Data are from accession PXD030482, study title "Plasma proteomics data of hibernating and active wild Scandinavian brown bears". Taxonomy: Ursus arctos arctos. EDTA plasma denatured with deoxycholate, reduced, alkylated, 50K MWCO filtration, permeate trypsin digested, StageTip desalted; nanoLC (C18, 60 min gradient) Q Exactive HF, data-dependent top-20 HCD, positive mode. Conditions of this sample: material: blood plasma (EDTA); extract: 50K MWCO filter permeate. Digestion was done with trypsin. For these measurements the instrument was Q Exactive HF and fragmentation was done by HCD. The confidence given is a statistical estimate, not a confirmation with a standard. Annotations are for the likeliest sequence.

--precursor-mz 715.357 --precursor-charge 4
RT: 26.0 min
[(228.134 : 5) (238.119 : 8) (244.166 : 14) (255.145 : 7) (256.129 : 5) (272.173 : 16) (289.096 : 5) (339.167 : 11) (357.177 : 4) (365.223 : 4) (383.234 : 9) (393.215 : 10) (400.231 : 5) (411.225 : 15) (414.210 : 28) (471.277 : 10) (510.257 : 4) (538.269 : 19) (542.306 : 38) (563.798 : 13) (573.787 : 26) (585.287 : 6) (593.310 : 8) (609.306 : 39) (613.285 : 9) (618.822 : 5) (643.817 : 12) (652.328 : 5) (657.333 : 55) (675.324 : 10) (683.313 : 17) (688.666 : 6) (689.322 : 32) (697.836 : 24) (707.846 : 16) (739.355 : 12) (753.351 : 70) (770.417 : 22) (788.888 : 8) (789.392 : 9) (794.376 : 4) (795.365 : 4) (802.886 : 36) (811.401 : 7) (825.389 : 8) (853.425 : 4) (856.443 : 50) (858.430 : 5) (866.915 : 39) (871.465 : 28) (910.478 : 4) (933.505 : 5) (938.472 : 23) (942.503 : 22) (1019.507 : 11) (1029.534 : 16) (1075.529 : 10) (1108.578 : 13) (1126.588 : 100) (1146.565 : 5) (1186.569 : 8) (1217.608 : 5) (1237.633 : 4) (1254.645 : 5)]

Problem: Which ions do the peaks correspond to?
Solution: y2 = 272.173 | y3 = 400.231 | y5 = 542.306 | y6 = 657.333 | y7 = 770.417 | y8 = 871.465 | y9 = 942.503 | y10 = 1029.534 | y11 = 1126.588 | y11^2 = 563.798 | y12 = 1254.645 | b4 = 414.210 | b7 = 683.313 | b9 = 825.389 | b10 = 938.472 | b11 = 1075.529 | b11^2 = 538.269 | b12 = 1146.565 | b12^2 = 573.787 | b13 = 1217.608 | b13^2 = 609.306 | b14^2 = 689.322 | b15^2 = 753.351 | b16^2 = 802.886 | b17^2 = 866.915 | y2-NH3 = 255.145 | y11-H2O = 1108.578 | y12-H2O^2 = 618.822 | b16-NH3^2 = 794.376 | a10 = 910.478 | internal QV = 228.134 | internal PSA-H2O = 238.119 | internal PSA = 256.129 | internal C[Carbamidomethyl]Q = 289.096 | internal PSAT = 357.177 | internal PSATLD = 585.287

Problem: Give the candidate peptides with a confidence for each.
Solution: RAADGPDAALHAAC[Carbamidomethyl]QVQPSATLDAAQPR
Estimated probability: 99%

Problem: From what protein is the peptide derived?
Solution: Superoxide dismutase [Cu-Zn] (SOD3, A0A8M1FKS7, Ursus maritimus), residues 55 to 82.